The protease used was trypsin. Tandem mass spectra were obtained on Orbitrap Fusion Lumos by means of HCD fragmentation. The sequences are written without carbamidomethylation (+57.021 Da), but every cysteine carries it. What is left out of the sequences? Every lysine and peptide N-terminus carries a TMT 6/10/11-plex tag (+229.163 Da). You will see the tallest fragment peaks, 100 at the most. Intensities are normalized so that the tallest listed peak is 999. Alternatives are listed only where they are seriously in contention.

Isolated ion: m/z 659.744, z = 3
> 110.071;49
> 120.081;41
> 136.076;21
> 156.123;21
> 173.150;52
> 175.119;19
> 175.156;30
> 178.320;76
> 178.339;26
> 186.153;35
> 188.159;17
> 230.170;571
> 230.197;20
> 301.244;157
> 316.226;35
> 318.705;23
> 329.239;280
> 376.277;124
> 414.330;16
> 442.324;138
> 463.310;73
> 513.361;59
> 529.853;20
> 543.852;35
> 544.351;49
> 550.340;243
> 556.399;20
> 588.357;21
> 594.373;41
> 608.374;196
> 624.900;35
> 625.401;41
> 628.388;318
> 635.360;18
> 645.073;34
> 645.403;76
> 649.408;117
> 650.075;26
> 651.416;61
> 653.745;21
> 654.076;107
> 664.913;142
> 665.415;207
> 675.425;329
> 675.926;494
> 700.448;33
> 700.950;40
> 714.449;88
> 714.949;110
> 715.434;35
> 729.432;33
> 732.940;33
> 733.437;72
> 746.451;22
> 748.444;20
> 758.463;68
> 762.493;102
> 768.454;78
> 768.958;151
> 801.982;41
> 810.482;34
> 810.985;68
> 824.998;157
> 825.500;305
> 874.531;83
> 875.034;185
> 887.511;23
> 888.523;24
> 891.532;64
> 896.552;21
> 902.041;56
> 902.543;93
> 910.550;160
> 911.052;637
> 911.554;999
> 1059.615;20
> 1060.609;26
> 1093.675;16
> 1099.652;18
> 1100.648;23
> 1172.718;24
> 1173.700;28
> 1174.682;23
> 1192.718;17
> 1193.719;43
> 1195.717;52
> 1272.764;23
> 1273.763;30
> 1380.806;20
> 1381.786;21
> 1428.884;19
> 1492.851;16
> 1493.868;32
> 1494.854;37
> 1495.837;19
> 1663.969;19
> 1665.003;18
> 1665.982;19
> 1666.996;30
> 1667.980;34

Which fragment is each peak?
y1 +K = 376.277 | y2 +S = 463.310 | y3 +S = 550.340 | y4 +V = 649.408 | y5 +L = 762.493 | y6 +E = 891.532 | y7^2 +K = 624.900 | y8^2 +T = 675.425 | y9^2 +D = 732.940 | y10^2 +A = 768.454 | y11^2 +L = 824.998 | b1 +V = 329.239 | b2 +L = 442.324 | b3 +A = 513.361 | b4 +D = 628.388 | b5 +T = 729.432 | b6^2 +K = 543.852 | b7^2 +E = 608.374 | b8^2 +L = 664.913 | b9^2 +V = 714.449 | a1 = 301.244 | a2 = 414.330 | p-18^3 = 653.745 | p-17^3 = 654.076 | int. TKE = 588.357 | whole tag = 230.170 | y7^2 isotope = 625.401 | b8^2 isotope = 665.415 | y8^2 isotope = 675.926 | b9^2 isotope = 714.949 | y11^2 isotope = 825.500

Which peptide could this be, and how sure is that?
VLADTKELVSSK, very high, 99%